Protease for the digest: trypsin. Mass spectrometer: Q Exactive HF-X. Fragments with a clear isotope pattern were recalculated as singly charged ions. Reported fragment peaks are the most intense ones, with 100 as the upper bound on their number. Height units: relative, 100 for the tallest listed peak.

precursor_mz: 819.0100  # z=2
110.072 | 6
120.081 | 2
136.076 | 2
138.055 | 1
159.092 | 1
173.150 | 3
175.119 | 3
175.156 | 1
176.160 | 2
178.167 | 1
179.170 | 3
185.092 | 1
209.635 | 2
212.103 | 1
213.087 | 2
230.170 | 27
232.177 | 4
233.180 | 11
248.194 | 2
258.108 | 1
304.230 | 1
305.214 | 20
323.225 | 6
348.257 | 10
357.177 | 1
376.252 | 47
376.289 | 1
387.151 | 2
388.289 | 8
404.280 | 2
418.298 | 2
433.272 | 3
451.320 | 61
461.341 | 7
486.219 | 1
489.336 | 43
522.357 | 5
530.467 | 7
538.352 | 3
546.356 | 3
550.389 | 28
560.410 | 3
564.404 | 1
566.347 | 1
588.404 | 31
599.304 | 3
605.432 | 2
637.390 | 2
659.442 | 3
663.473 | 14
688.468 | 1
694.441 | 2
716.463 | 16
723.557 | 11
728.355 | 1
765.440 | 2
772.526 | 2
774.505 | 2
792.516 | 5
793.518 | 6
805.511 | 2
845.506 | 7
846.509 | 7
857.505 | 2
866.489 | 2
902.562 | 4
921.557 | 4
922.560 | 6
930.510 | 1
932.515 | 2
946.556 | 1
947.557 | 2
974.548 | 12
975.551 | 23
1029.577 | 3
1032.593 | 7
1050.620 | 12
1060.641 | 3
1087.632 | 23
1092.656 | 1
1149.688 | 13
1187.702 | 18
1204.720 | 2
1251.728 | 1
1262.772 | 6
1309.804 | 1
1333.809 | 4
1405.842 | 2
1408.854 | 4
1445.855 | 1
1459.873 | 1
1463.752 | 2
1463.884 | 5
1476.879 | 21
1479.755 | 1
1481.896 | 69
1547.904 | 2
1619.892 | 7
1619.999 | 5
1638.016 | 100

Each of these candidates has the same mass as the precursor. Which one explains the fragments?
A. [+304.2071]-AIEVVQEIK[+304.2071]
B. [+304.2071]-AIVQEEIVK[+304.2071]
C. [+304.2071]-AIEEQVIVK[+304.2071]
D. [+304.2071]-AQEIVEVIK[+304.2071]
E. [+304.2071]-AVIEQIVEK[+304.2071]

[+304.2071]-AIVQEEIVK[+304.2071], option B.

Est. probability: 99%
Fragment matches: [(305.214, "intact tag"), (348.257, "a1+"), (357.177, "int VQE"), (376.252, "b1+"), (387.151, "int QEE"), (451.320, "y1+"), (461.341, "a2+"), (486.219, "int VQEE"), (489.336, "b2+"), (550.389, "y2+"), (560.410, "a3+"), (588.404, "b3+"), (663.473, "y3+"), (688.468, "a4+"), (716.463, "b4+"), (774.505, "y4-H2O+"), (792.516, "y4+"), (845.506, "b5+"), (846.509, "b5+ 13C"), (921.557, "y5+"), (946.556, "a6+"), (974.548, "b6+"), (1032.593, "y6-NH3+"), (1087.632, "b7+")]